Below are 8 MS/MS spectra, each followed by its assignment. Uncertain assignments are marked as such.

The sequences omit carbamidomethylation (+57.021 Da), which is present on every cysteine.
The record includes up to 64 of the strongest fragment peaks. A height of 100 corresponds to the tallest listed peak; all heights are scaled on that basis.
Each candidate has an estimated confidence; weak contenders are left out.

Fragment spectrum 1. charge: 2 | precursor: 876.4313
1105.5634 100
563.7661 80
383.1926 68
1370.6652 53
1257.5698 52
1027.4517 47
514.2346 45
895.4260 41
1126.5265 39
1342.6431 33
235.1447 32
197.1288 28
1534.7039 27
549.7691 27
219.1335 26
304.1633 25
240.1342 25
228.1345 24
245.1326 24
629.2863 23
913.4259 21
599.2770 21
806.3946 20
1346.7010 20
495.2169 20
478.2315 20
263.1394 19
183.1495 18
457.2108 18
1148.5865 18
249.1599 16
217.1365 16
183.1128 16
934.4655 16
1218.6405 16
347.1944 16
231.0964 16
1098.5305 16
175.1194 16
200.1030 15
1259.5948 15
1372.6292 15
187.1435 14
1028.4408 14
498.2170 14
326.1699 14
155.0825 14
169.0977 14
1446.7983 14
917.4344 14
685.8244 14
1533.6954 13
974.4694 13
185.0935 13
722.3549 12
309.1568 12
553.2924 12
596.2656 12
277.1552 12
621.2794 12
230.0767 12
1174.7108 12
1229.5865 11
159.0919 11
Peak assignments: 159.0919 W immonium, 219.1335 y2, 231.0964 b2, 457.2108 b7++, 514.2346 b8++, 563.7661 b9++, 599.2770 b5, 629.2863 b10++, 685.8244 b11++, 913.4259 b7, 1027.4517 b8, 1098.5305 a9, 1126.5265 b9, 1257.5698 b10, 1370.6652 b11, 1533.6954 b12
Rank 1: TERPDWQNVMLYVT, confident
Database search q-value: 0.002
Protein: Cytospin-A (SPECC1L, Q69YQ0)
Order not shown by the fragments: T1-E2, R3-D5, W6-Q7, V13-T14

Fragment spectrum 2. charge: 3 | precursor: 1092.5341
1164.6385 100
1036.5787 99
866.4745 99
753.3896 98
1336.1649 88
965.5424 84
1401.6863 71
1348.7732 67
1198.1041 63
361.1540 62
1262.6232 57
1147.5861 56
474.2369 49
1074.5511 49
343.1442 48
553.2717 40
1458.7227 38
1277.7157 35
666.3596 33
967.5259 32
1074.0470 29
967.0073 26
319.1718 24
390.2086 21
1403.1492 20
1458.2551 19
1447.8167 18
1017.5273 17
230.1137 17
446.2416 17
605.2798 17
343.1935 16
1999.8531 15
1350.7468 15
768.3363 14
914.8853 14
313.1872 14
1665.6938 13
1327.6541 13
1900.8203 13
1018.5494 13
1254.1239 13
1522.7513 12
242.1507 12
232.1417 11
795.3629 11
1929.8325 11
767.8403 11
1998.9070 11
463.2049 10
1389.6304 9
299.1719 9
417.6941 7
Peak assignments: none
Rank 1: no reliable match

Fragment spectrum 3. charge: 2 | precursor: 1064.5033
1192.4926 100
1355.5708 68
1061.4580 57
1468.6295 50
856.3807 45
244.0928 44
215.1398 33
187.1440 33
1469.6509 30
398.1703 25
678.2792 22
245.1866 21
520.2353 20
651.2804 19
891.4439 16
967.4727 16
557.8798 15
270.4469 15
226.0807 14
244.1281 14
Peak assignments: 187.1440 internal-TL-CO, 215.1398 internal-TL, 226.0807 internal-NE-H2O, 244.0928 internal-NE, 244.1281 b2, 245.1866 y2, 678.2792 b11++, 856.3807 b14++, 1061.4580 b9, 1192.4926 b10, 1355.5708 b11, 1468.6295 b12
Rank 1: KDVEDNCSLMYLNEATLL, probable
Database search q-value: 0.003
Protein: Unconventional myosin-VI (MYO6, Q9UM54)
Order not shown by the fragments: K1-D2, V3-L9, N13-E14, A15-T16

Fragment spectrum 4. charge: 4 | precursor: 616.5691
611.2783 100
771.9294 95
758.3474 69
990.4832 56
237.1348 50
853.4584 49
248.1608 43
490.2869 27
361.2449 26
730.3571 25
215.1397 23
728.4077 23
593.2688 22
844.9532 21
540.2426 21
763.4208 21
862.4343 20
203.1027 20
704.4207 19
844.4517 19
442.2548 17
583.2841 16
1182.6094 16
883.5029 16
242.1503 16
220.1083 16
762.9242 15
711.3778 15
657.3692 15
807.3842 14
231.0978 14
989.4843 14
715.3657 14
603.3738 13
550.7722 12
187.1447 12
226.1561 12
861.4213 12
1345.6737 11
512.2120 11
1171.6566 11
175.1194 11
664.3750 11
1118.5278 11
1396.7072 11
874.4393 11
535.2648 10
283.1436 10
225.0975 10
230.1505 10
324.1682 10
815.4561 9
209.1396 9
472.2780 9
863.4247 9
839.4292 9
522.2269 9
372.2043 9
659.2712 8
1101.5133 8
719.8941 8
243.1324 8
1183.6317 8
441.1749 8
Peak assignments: 175.1194 y1, 230.1505 a3, 593.2688 y5-H2O, 611.2783 y5, 758.3474 y6, 844.4517 b16-H2O++, 844.9532 b16-NH3++, 853.4584 b16++, 1101.5133 y9, 1182.6094 y21++
Rank 1: VTGNFKHASPILPITEFSDIPR, carrying an aluminium ion in place of three protons (+23.958 Da) at an undetermined site, unlikely

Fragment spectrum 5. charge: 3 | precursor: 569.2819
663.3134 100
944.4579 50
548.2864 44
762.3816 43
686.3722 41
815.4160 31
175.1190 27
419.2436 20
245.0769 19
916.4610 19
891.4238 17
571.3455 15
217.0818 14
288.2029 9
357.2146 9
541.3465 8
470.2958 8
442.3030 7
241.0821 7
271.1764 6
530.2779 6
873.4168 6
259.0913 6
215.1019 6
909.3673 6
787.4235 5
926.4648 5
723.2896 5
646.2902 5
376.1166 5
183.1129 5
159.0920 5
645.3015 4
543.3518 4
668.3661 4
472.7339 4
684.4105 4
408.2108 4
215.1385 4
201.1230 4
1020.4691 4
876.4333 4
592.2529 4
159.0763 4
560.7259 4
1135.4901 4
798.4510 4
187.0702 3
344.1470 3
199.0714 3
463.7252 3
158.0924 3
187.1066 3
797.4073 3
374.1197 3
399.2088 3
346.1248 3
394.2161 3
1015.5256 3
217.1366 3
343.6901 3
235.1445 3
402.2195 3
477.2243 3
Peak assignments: 159.0763 b2, 442.3030 a5, 470.2958 b5, 543.3518 a6, 571.3455 b6, 668.3661 b7-H2O, 686.3722 b7, 787.4235 b8, 1020.4691 y10, 1135.4901 y11
Rank 1: SALVVTDTGDMSVLNSP, probable
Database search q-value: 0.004
Protein: DNA repair protein REV1 (REV1, Q9UBZ9)
Order not shown by the fragments: S1-A2, L3-V5, G9-P17

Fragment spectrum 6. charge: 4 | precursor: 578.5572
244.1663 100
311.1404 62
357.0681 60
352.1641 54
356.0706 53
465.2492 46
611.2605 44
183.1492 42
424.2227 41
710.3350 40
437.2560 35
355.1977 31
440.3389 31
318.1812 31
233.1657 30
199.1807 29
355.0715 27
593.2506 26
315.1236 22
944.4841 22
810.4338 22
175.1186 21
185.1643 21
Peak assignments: 244.1663 y2, 311.1404 b2, 355.1977 y3-H2O, 424.2227 b3, 593.2506 y5-H2O, 611.2605 y5, 710.3350 y6, 944.4841 y17++
Rank 1: YFILPDSLPLDTLLVDVEPK, carrying an aluminium ion in place of three protons (+23.958 Da) at an undetermined site, possible

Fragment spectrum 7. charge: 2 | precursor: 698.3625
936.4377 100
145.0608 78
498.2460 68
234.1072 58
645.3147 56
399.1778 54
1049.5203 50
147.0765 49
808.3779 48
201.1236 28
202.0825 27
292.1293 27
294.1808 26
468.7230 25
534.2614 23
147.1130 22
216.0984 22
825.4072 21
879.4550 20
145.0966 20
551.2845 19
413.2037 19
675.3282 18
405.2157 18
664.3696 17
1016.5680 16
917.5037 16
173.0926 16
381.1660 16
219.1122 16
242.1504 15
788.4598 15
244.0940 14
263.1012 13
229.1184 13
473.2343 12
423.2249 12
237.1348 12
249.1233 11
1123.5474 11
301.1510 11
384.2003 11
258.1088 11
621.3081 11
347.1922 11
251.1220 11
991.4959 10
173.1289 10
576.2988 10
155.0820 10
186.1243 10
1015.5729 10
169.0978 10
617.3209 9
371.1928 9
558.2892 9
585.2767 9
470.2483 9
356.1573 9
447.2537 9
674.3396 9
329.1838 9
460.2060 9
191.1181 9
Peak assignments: 145.0608 internal-SG, 147.0765 y2, 173.1289 internal-LS-CO, 201.1236 internal-LS, 216.0984 y3-H2O, 234.1072 y3, 237.1348 internal-HV, 242.1504 internal-QL, 292.1293 internal-YQ, 329.1838 y4-H2O, 347.1922 y4, 381.1660 b3-H2O, 384.2003 internal-FHV, 399.1778 b3, 405.2157 internal-YQL, 460.2060 b7-NH3++, 468.7230 b7++, 470.2483 a4, 498.2460 b4, 617.3209 a5, 645.3147 b5, 808.3779 b6, 936.4377 b7, 1049.5203 b8
Rank 1: NFHVFYQLLSGA, probable
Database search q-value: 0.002
Protein: Unconventional myosin-Ib (MYO1B, O43795)
Order not shown by the fragments: N1-H3, G11-A12

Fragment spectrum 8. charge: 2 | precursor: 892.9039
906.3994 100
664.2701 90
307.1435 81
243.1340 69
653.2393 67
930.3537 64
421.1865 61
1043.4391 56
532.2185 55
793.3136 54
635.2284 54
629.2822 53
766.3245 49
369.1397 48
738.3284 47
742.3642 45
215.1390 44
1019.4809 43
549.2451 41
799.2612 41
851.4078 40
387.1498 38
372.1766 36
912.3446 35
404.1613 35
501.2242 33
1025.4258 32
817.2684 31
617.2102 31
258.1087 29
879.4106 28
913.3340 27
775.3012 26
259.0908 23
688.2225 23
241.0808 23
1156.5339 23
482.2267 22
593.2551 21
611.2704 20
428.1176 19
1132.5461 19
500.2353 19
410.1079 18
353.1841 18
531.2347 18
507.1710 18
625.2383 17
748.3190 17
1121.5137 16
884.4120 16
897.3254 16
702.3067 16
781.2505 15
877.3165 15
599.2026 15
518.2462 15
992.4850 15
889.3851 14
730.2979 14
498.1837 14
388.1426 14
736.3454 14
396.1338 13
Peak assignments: none
Rank 1: unassigned

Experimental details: The sample originates from Homo sapiens. Experimental condition: strain: HEK293T; material: cells; genotype: overexpression of GFP-USF2; treatment: GFP-Trap pull-down (bait GFP-USF2); extract: GFP-Trap eluate. The proteins were cleaved with trypsin. Run on Orbitrap Exploris 240, fragmented with HCD.